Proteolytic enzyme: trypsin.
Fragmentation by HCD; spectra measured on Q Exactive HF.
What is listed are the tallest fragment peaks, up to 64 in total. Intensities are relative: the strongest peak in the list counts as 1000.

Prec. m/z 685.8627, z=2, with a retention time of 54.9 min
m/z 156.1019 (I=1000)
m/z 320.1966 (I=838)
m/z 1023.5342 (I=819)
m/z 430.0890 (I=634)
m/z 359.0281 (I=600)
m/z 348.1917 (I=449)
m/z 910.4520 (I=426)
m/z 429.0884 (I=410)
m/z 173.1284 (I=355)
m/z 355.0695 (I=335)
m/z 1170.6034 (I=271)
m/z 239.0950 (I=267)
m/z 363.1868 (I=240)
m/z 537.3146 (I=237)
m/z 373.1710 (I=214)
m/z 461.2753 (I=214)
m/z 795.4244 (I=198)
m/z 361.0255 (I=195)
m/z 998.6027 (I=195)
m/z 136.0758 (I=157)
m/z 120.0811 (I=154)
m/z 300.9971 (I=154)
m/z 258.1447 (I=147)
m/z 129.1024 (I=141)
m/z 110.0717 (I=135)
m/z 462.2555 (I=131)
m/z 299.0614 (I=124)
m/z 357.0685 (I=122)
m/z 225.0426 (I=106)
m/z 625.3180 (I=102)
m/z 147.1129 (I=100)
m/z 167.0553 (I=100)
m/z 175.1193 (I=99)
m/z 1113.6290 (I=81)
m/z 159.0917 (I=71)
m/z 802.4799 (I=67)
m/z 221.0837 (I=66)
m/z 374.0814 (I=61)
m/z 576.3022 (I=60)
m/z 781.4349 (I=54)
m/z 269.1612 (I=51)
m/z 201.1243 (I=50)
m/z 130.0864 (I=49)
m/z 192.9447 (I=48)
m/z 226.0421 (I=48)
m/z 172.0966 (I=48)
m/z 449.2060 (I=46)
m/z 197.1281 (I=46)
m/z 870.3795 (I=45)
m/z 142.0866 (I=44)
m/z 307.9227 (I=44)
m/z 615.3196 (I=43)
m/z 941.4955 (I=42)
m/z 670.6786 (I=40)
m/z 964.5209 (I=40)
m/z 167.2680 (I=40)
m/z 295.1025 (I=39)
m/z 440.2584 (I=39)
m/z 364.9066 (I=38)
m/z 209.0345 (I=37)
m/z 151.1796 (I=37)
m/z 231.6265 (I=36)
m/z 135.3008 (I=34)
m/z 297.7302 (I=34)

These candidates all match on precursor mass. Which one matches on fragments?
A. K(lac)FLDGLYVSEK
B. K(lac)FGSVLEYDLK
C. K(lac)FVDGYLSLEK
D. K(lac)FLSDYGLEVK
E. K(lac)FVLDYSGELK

A, i.e. K(lac)FLDGLYVSEK.

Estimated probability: 90%
Matched peaks:
120.08,immonium F
129.10,y1-H2O
130.09,y1-NH3
136.08,immonium Y
147.11,y1
173.13,a1
258.14,y2-H2O
320.20,a2
348.19,b2
363.19,y3
449.21,internal DGLY
461.28,b3
462.26,y4
576.30,b4
615.32,b5-H2O
625.32,y5
795.42,y7
910.45,y8
1023.53,y9
1170.60,y10